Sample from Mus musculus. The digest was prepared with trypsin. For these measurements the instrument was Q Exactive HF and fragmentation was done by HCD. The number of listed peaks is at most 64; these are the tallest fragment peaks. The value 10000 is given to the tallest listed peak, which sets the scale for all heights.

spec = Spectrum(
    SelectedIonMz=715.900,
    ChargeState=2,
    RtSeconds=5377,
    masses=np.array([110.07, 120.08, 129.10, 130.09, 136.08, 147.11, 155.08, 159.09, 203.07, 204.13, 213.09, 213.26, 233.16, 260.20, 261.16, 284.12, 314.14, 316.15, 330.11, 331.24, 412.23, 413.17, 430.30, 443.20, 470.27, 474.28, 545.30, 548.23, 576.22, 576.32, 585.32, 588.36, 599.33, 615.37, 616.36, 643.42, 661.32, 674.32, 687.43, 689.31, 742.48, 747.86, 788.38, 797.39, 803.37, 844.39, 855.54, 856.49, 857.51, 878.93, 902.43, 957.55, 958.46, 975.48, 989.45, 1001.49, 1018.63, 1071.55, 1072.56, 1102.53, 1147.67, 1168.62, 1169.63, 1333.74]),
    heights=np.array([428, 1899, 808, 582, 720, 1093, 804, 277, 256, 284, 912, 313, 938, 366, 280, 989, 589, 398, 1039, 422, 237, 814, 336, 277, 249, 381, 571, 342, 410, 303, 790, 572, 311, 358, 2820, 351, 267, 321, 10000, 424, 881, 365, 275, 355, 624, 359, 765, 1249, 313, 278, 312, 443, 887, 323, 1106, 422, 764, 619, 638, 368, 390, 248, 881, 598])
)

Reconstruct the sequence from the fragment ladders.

The precursor m/z of 715.900 at charge 2+ translates to a neutral mass of 1429.785 Da.

With water plus a proton (19.018) as the starting point, the y ladder from the C-terminus reads:
y1 147.11: +128.09 = K
y2 260.20: +113.09 = L/I
y3 331.24: +71.04 = A
y4 430.30: +99.06 = V
y6 643.42: +213.12 = a gap, perhaps G + R, or N + V
y7 742.48: +99.06 = V
y9 1018.63: +276.15 = a gap, perhaps L/I + Y
y10 1147.67: +129.04 = E
y? 1333.74: +186.07 = a gap, perhaps W, or A + D, or E + G
Remaining mass between the last y ion and MH+: 97.05 = P

b series, N-terminal end first, starting from the mass of a proton (1.007):
b2 155.08: +154.07 = a gap, perhaps G + P
b3 284.12: +129.04 = E
b4 413.17: +129.05 = E
b5 576.22: +163.05 = Y
b6 689.31: +113.09 = L/I
b7 788.38: +99.07 = V
b8 902.43: +114.05 = N
b9 1001.49: +99.06 = V

Between the cleavages of b 155.08 and y 1333.74, by the precursor mass: 57.02 = G

The matched peptide reads PGEEYIVNVVALK and has a calculated mass of 1429.782 Da. The steps do not tell L from I, so the letters chosen there are not shown by the ladders.

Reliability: secure, 99%
Annotation: {"y(1)-H2O": 129.10, "y(1)-NH3": 130.09, "immonium Y": 136.08, "y(1)": 147.11, "b(2)": 155.08, "y(2)": 260.20, "b(3)": 284.12, "y(3)": 331.24, "b(4)": 413.17, "y(4)": 430.30, "a(5)": 548.23, "b(5)": 576.22, "y(6)": 643.42, "a(6)": 661.32, "b(6)": 689.31, "y(7)": 742.48, "b(7)": 788.38, "b(8)": 902.43, "b(9)": 1001.49, "y(9)": 1018.63, "y(10)": 1147.67, "y(12)": 1333.74}